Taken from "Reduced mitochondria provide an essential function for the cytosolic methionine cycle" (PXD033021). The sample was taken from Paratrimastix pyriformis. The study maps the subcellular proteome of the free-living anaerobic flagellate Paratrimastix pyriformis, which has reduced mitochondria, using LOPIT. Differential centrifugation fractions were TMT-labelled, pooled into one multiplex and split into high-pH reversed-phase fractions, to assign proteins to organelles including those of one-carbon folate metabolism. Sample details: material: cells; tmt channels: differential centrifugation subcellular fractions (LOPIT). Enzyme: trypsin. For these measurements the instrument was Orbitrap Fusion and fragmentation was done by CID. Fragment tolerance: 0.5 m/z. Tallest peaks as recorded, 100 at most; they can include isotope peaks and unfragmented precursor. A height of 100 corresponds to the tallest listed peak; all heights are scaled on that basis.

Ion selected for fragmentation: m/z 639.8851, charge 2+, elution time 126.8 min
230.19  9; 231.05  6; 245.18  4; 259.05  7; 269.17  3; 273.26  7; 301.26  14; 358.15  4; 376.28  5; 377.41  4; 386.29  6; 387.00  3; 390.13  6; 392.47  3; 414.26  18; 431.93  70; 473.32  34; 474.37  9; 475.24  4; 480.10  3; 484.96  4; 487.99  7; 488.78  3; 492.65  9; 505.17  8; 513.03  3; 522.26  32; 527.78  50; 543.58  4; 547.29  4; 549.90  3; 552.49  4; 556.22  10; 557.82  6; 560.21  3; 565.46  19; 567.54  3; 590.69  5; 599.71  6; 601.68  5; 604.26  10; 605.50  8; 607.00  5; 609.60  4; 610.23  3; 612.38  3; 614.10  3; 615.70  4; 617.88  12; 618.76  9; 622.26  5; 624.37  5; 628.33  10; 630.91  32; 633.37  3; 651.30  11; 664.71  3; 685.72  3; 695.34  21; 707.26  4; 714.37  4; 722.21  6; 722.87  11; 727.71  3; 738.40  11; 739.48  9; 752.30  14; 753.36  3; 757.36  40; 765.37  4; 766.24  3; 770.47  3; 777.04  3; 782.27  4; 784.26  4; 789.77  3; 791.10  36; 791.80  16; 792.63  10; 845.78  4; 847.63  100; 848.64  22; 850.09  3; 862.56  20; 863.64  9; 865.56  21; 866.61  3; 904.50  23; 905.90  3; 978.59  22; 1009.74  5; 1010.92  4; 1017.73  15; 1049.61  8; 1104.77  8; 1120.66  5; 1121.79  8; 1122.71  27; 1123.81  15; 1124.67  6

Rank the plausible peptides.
{"(+229.16)-AIITEFLSR": "very high"}

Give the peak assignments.
  522.26 y4
  651.30 y5
  752.30 y6
  865.56 y7
  978.59 y8
  301.26 b1
  414.26 b2
  628.33 b4
  757.36 b5
  904.50 b6
  1017.73 b7
  1104.77 b8
  245.18 y2-NH3
  358.15 y3-NH3
  505.17 y4-NH3
  633.37 y5-H2O
  273.26 a1
  386.29 a2
  630.91 precursor-H2O 2+
  753.36 y6 13C
  866.61 y7 13C

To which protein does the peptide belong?
Serine/threonine-protein kinase prpf4B (PAPYR_5078, A0ABQ8UIG8), residues 84 to 92.

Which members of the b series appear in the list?
b1, b2, b4, b5, b6, b7 and b8.

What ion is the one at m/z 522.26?
Identity of m/z 522.26: y4 - the last 4 residues (FLSR), charge 1+.

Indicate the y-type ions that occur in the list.
y4, y5, y6, y7 and y8.